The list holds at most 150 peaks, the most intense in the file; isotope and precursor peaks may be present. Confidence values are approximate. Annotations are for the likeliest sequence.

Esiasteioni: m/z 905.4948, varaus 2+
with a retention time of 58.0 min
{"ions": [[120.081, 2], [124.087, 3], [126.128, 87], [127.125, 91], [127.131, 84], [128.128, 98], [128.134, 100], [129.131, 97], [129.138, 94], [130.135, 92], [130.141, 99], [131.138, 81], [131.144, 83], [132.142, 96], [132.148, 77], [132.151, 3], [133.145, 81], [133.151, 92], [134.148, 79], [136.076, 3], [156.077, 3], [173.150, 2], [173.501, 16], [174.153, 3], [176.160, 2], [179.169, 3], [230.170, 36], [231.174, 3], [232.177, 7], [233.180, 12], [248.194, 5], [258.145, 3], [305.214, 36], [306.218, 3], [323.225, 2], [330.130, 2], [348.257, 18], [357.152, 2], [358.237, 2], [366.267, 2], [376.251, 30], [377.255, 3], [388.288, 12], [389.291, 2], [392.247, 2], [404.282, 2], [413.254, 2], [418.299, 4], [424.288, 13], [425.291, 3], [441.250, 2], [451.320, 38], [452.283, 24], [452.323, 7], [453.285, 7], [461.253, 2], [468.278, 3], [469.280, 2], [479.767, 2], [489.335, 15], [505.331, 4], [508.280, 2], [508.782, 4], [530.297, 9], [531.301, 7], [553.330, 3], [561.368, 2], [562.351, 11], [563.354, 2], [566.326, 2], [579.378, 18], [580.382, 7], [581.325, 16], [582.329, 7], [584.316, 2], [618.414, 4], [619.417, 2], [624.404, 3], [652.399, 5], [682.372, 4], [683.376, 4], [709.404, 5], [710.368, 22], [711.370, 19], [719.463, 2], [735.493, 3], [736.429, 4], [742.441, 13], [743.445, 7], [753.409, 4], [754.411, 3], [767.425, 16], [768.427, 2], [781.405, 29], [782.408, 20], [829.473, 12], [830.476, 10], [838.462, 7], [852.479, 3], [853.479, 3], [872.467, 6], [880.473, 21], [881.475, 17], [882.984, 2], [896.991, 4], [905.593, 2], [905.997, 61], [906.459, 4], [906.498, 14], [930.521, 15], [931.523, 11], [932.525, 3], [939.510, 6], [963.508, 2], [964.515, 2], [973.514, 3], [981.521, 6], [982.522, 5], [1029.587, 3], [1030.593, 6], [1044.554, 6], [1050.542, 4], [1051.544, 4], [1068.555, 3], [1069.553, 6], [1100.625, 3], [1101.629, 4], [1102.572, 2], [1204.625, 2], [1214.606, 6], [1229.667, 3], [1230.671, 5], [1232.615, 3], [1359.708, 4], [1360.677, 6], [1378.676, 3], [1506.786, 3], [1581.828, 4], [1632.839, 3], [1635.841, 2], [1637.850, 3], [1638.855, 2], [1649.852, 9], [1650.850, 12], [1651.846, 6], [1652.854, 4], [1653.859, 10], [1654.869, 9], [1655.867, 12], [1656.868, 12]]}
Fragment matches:
| m/z | ion |
|---|---|
| 451.32 | y1 +K[+304.2071] |
| 579.38 | y2 +Q |
| 742.44 | y3 +Y |
| 829.47 | y4 +S |
| 930.52 | y5 +T |
| 1029.59 | y6 +V |
| 1100.63 | y7 +A |
| 1229.67 | y8 +E |
| 452.28 | b1 +[+304.2071]-F |
| 581.33 | b2 +E |
| 710.37 | b3 +E |
| 781.41 | b4 +A |
| 880.47 | b5 +V |
| 981.52 | b6 +T |
| 1068.56 | b7 +S |
| 561.37 | y2-H2O |
| 562.35 | y2-NH3 |
| 963.51 | b6-H2O |
| 1050.54 | b7-H2O |
| 424.29 | a1 |
| 553.33 | a2 |
| 682.37 | a3 |
| 753.41 | a4 |
| 852.48 | a5 |
| 896.99 | p-NH3^2+ |
| 330.13 | int. EEA |
| 120.08 | imm(F) |
| 136.08 | imm(Y) |
| 305.21 | intact tag |
| 126.13 | tag reporter |
| 127.13 | tag reporter |
| 127.13 | tag reporter |
| 128.13 | tag reporter |
| 128.13 | tag reporter |
| 129.13 | tag reporter |
| 129.14 | tag reporter |
| 130.14 | tag reporter |
| 130.14 | tag reporter |
| 131.14 | tag reporter |
| 131.14 | tag reporter |
| 132.14 | tag reporter |
| 132.15 | tag reporter |
| 132.15 | tag reporter |
| 133.15 | tag reporter |
| 133.15 | tag reporter |
| 134.15 | tag reporter |
| 306.22 | intact tag M+1 |
| 425.29 | a1 M+1 |
| 452.32 | y1 M+1 |
| 453.29 | b1 M+1 |
| 563.35 | y2-NH3 M+1 |
| 580.38 | y2 M+1 |
| 582.33 | b2 M+1 |
| 683.38 | a3 M+1 |
| 711.37 | b3 M+1 |
| 743.45 | y3 M+1 |
| 754.41 | a4 M+1 |
| 782.41 | b4 M+1 |
| 830.48 | y4 M+1 |
| 853.48 | a5 M+1 |
| 881.48 | b5 M+1 |
| 931.52 | y5 M+1 |
| 932.53 | y5 M+2 |
| 964.52 | b6-H2O M+1 |
| 982.52 | b6 M+1 |
| 1051.54 | b7-H2O M+1 |
| 1101.63 | y7 M+1 |
Proposed sequence: [+304.2071]-FEEAVTSYQK[+304.2071], 0.99
PTMs: a TMTpro tag on the N-terminus and a TMTpro tag on K10; Precursor mass error: -3.0 ppm; Explained intensity: 78%; Bond coverage: 9 of 9; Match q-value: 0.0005; Taxon: Rattus norvegicus

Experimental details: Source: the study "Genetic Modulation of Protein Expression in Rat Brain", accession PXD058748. Organism(s): Rattus norvegicus. The sample: material: whole brain. The enzyme used for digestion was trypsin. Spectra were recorded on Orbitrap Fusion using HCD fragmentation.